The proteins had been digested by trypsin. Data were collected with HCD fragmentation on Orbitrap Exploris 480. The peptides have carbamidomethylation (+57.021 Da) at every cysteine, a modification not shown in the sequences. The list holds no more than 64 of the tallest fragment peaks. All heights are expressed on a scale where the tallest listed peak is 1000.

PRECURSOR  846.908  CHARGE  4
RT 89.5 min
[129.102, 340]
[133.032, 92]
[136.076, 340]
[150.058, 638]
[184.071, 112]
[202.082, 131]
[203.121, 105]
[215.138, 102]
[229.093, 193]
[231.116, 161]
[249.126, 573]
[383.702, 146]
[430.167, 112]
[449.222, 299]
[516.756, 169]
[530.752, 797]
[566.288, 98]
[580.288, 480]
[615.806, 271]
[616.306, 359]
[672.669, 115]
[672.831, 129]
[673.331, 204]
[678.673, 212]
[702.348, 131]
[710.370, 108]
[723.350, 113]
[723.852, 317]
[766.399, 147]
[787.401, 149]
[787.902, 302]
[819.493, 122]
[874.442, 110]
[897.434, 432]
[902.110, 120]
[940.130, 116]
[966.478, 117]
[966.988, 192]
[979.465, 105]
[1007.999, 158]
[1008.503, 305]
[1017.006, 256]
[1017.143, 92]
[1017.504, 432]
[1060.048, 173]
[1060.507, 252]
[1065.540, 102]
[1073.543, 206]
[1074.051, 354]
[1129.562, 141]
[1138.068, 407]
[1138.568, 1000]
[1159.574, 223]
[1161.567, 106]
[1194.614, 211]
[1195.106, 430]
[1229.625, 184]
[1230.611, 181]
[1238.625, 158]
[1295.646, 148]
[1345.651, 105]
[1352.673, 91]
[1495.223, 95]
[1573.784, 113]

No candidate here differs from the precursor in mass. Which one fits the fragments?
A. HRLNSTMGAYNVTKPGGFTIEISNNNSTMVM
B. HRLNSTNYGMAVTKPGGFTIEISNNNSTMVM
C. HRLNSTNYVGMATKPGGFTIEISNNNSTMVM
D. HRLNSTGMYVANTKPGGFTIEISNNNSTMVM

D
Totals of matched b and y ions: 13 for A, 11 for B, 11 for C and 21 for D.

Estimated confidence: secure, 99%
Identified fragments:
136.076 → Imm-Y
150.058 → y1
184.071 → int(NS-H2O)
202.082 → int(NS)
215.138 → int(TI)
229.093 → int(NN)
231.116 → y2-H2O
249.126 → y2
383.702 → b7++
430.167 → int(SNNN)
449.222 → b8++
530.752 → b9++
580.288 → b10++
615.806 → b11++
616.306 → b11++ M+1
672.831 → b12++
673.331 → b12++ M+1
723.350 → b13++
766.399 → b7
787.401 → b14++
897.434 → b8
966.478 → b18++
1007.999 → b19-H2O++
1008.503 → b19-NH3++
1017.006 → b19++
1017.504 → b19++ M+1
1060.507 → b9
1073.543 → b20++
1074.051 → b20++ M+1
1129.562 → b21-NH3++
1138.068 → b21++
1138.568 → b21++ M+1
1159.574 → b10
1194.614 → b22++
1195.106 → b22++ M+1
1229.625 → b23-NH3++
1230.611 → b11
1573.784 → b14